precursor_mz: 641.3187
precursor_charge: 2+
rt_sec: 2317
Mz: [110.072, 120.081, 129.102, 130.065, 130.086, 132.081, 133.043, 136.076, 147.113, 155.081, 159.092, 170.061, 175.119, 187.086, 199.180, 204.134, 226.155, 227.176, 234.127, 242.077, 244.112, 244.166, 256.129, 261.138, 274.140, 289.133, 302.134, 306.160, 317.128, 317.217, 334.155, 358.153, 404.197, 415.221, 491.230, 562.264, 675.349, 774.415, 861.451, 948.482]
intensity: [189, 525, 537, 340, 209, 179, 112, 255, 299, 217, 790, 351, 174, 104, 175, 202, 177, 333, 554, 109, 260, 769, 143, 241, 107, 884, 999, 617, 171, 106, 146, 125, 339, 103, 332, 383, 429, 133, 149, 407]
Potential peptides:
1. WFSSVLASC(+57.02)PK [99%]
Formula: C59H88N14O16S; Bonds covered: 9 of 10; Neutral mass: 1280.623 Da; Order taken from the database: W1-F2
Explained peaks:
- imm(W), 159.092
- y2, 244.166
- a2, 306.160
- y1-H2O, 129.102
- imm(F), 120.081
- y6, 675.349
- y9, 948.482
- y5, 562.264
- y3, 404.197
- y4, 491.230
- y1, 147.113
- y1-NH3, 130.086
- y2-H2O, 226.155
- y8, 861.451
- b2, 334.155
- internal SSV-H2O, 256.129
- y7, 774.415
- imm(C(cam)), 133.043
- internal SSV, 274.140

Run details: The sample under study is from Homo sapiens. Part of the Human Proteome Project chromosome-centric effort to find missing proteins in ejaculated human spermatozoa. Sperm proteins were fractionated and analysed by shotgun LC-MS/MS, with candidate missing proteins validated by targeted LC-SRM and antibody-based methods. The sample: material: ejaculated spermatozoa. Protease used: trypsin. Note that fragmentation was by HCD.